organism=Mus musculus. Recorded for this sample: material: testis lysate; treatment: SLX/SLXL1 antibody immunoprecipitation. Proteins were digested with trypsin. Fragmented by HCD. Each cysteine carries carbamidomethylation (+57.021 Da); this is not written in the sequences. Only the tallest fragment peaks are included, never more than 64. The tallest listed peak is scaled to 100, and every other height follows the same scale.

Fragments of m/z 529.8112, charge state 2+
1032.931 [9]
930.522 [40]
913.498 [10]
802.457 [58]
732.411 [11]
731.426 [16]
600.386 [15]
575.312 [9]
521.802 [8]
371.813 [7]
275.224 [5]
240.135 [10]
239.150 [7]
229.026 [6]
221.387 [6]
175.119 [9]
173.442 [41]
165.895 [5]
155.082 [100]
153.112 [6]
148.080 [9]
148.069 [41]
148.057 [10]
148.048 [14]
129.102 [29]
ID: KQAMALLQR
Probability correct: 99%
Competing matches: none
Precursor mass error: +1.1 ppm
Matched intensity: 34%
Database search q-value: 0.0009
Neutral mass: 1057.608 Da
Order not fixed by the main ion series: A5-Q8
Fragment annotation: 802.457 -> y7 | 930.522 -> y8 | 731.426 -> y6 | 600.386 -> y5 | 240.135 -> b2-17 | 913.498 -> y8-17 | 175.119 -> y1 | 239.150 -> b2-18